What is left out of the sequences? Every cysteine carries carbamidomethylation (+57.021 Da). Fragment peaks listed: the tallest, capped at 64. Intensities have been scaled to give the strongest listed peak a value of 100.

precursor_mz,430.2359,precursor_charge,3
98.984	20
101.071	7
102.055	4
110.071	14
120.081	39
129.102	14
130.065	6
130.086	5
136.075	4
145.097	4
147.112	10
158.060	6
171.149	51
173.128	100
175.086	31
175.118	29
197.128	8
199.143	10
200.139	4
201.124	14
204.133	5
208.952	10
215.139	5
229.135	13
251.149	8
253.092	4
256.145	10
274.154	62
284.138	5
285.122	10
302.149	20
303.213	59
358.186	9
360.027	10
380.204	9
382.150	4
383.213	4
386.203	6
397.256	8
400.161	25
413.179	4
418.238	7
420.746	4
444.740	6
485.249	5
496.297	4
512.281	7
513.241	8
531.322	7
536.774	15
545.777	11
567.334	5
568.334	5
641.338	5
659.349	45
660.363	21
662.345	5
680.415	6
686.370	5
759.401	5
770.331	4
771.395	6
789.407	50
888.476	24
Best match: VVW(ox)VEEIDKR - 45%; or VVW(ox)VEELDKR - 45%
These differ only by I and L, which have the same mass.
Peaks accounted for (top candidate):
y2 303.213
a2 171.149
y6 789.407
y1 175.118
y7 888.476
y5 660.363
y8-H2O++ 536.774
y8++ 545.777
b2 199.143
y4 531.322
y3 418.238
y6-H2O++ 386.203
y7++ 444.740
y6-H2O 771.395
immonium E 102.055

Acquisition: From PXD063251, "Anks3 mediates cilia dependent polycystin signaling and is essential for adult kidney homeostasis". The sample was taken from Mus musculus. Sample conditions: strain: Pkd1 flox/flox; Pax8rtTA; TetOCre; material: primary kidney cell culture; extract: anti-Anks3 immunoprecipitate, 75 kDa gel band. Peptides were generated by digestion with trypsin. Tandem mass spectra were obtained on Q Exactive Plus.